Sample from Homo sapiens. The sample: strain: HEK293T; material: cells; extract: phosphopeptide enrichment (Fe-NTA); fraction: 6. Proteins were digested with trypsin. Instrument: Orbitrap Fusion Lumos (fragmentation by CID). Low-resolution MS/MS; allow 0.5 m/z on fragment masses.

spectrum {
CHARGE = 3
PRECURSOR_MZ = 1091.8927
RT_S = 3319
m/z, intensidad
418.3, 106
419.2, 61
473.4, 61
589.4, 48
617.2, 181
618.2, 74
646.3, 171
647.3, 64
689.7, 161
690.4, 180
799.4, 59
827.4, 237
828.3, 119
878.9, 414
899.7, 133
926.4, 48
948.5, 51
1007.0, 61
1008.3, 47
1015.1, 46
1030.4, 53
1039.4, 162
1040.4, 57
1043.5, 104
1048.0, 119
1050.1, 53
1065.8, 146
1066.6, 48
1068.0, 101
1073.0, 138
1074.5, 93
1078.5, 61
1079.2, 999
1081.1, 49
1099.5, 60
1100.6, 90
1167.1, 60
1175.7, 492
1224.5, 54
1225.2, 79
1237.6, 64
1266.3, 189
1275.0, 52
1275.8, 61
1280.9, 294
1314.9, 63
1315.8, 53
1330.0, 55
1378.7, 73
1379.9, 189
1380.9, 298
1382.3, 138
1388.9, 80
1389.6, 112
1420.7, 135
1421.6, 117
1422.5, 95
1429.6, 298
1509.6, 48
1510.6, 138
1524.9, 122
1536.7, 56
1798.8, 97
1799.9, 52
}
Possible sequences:
1. (tmt)-NSGEPLPPK(tmt)PGPGS(ph)PSHPGALDLDGVSR	85%
2. something unlisted	15%
PTMs: a TMT 6/10/11-plex tag on the N-terminus, a TMT 6/10/11-plex tag on K9 and phosphorylation on S14 | Molecular formula: C134[13C]8H228N37[15N]2O47P | Theoretical neutral mass: 3272.6597 Da | Mass error: -1.0 ppm | Share of listed intensity explained: 55%
Explained peaks:
* 418.3 = y4
* 646.3 = y6 +LD
* 473.4 = y9^2 +ALD
* 1099.5 = y11 +PG
* 1420.7 = y14 +PSH
* 1798.8 = y18
* 1175.7 = y21^2 +PK(tmt)P
* 1280.9 = y23^2 +LP
* 617.2 = b4
* 827.4 = b6 +PL
* 1378.7 = b9 +PPK(tmt)
* 690.4 = b9^2
* 1314.9 = b22^2
* 878.9 = b14-H3PO4^2
* 1039.4 = b17-H3PO4^2
* 1079.2 = b17-H2O^2
* 1379.9 = b24-H3PO4^2
* 799.4 = a6
* 899.7 = y18^2 or y19-H3PO4^2
* 618.2 = b4 iso1
* 647.3 = y6 iso1
* 828.3 = b6 iso1
* 1421.6 = y14 iso1
* 1799.9 = y18 iso1